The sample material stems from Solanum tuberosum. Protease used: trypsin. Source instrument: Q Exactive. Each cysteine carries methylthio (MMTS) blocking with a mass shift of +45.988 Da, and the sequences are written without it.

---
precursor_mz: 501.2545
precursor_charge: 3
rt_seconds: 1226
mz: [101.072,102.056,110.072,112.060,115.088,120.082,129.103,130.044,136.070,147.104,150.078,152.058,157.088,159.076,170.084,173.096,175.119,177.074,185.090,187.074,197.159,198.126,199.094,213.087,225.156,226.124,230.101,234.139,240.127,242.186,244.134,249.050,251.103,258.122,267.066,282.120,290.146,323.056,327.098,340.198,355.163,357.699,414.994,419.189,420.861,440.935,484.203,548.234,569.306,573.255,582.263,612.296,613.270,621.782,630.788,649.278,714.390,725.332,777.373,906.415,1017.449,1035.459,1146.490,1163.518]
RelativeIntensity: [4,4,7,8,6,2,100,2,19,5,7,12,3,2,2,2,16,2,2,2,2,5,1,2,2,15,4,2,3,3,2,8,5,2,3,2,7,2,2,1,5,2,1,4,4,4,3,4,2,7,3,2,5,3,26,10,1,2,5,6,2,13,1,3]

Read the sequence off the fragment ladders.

Given a precursor m/z of 501.2545 and a charge of 3+, the neutral mass equals 1500.742 Da.

y ions in order from the C-terminus, measured from water plus a proton (19.018):
y1 175.119: +156.101 = R
y2 290.146: +115.027 = D
y3 419.189: +129.043 = E
y4 548.234: +129.045 = E
y5 649.278: +101.044 = T
y6 777.373: +128.095 = K
y7 906.415: +129.042 = E
y8 1035.459: +129.044 = E
y9 1163.518: +128.059 = Q
How far from the last y ion to MH+? 338.23 = residues left unassigned

These singly charged ions give only part of the sequence: [338.23]QEEKTEEDR.

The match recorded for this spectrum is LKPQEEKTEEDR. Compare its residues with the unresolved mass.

- LKP: calculated 338.232, observed 338.23
Whole peptide: calculated 1500.742 Da, measured 1500.742.

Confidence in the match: secure
Fragment matches:
| m/z | ion |
|---|---|
| 175.12 | y1 |
| 290.15 | y2 |
| 419.19 | y3 |
| 548.23 | y4 |
| 649.28 | y5 |
| 777.37 | y6 |
| 906.42 | y7 |
| 1035.46 | y8 |
| 1163.52 | y9 |
| 582.26 | y9++ |
| 630.79 | y10++ |
| 420.86 | y10+++ |
| 242.19 | b2 |
| 1017.45 | y8-H2O |
| 1146.49 | y9-NH3 |
| 573.26 | y9-H2O++ |
| 621.78 | y10-H2O++ |
| 355.16 | int PQE |
| 484.20 | int PQEE |
| 612.30 | int PQEEK |
| 101.07 | Imm-Q |
| 102.06 | Imm-E |